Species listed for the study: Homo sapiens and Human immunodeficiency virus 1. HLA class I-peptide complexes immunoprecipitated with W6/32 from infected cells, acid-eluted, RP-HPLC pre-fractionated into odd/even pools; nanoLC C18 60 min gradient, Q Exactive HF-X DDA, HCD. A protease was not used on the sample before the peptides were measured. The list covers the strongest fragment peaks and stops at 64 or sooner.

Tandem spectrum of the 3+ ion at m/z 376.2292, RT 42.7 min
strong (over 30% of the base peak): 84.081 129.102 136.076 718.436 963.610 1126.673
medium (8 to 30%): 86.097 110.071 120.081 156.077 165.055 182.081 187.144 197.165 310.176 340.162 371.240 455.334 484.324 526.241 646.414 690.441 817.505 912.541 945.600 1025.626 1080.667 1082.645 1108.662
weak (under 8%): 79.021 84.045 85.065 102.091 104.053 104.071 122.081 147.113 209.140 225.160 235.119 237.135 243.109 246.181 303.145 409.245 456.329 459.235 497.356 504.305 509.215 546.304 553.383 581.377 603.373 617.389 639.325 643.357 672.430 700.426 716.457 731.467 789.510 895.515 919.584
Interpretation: TIRLPHVKY, 99%
Modifications: none; Elemental formula: C53H87N15O12; Calculated mass: 1125.6659 Da; Error: -0.1 ppm; Matched intensity: 60%; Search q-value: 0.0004; Neutral mass: 1125.666 Da; Order not fixed by the main ion series: none
Marked peaks:
| m/z | ion |
|---|---|
| 84.08 | imm. K-NH3 |
| 86.10 | imm. L/I |
| 110.07 | imm. H |
| 136.08 | imm. Y |
| 182.08 | y1 |
| 187.14 | a2 |
| 310.18 | y2 |
| 371.24 | b3 |
| 409.25 | y3 |
| 456.33 | a4 |
| 484.32 | b4 |
| 504.31 | internal RLPH |
| 546.30 | y4 |
| 553.38 | a5 |
| 581.38 | b5 |
| 643.36 | y5 |
| 690.44 | a6 |
| 700.43 | b6-H2O |
| 718.44 | b6 |
| 789.51 | a7 |
| 817.51 | b7 |
| 895.52 | y7-NH3 |
| 912.54 | y7 |
| 945.60 | b8 |
| 1025.63 | y8 |
| 1126.67 | parent |